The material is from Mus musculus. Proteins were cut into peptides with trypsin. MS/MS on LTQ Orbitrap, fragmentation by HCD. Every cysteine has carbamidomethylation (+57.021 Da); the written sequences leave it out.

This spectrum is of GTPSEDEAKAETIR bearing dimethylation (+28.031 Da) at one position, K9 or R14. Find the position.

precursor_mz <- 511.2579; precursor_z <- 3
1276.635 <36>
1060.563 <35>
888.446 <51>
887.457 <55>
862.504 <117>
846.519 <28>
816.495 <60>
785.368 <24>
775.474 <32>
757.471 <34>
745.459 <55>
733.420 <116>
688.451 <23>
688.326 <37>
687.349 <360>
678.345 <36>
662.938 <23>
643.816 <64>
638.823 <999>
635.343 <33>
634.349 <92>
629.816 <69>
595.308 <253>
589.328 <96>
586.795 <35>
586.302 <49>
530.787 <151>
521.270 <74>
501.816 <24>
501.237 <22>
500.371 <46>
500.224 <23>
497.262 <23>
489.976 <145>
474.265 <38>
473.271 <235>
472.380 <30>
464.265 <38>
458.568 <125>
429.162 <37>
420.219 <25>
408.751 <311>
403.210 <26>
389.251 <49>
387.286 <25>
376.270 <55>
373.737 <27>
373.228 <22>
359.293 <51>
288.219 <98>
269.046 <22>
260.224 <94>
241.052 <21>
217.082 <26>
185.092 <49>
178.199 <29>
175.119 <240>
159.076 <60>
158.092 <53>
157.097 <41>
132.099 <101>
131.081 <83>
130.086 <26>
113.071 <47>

Site: K9. Peptide: GTPSEDEAK[Dimethyl]AETIR. Take y1 at 175.119, y3 at 389.251 and y5 at 589.328: this evidence fits K9 and not R14.

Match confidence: 90%
Fragment matches: 131.081 (a2); 157.097 (int PS-CO); 158.092 (y1-NH3); 159.076 (b2); 175.119 (y1); 185.092 (int PS); 217.082 (int SE); 373.228 (y6²⁺); 389.251 (y3); 408.751 (y7²⁺); 429.162 (int PSED); 458.568 (y12³⁺); 464.265 (y8-H2O²⁺); 473.271 (y8²⁺); 530.787 (y9²⁺); 586.302 (y10-H2O²⁺); 586.795 (y10-NH3²⁺); 589.328 (y5); 595.308 (y10²⁺); 629.816 (y11-H2O²⁺); 638.823 (y11²⁺); 678.345 (y12-H2O²⁺); 687.349 (y12²⁺); 745.459 (y6); 816.495 (y7); 1060.563 (y9); 1276.635 (y11)